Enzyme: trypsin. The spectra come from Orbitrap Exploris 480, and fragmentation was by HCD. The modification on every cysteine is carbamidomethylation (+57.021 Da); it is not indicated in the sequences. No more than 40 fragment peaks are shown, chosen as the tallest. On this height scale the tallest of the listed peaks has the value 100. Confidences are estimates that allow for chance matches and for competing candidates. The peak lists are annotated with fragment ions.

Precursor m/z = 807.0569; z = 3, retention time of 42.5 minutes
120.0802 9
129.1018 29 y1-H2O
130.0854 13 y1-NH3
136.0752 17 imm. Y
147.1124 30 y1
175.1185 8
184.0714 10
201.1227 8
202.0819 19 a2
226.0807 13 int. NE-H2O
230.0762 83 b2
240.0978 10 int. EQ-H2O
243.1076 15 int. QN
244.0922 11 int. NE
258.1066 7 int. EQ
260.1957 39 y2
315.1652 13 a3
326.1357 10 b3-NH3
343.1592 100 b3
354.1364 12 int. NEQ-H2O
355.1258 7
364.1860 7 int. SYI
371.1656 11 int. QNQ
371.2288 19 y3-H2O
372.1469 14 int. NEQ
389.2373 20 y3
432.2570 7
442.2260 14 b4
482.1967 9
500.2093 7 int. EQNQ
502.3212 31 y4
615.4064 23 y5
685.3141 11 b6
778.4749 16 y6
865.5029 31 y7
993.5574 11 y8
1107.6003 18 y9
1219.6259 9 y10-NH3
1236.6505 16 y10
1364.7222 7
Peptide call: NDIVNEQNQQENQSYILELK [very strong]
PTMs: none
Monoisotopic mass: 2418.1663 Da
Precursor mass error: -7.2 ppm
Intensity explained: 91%
Cleavages seen: 14 of 19
Precursor neutral mass: 2418.149 Da
Stretches of unproven order: N1-D2, N5-E6, Q7-Q10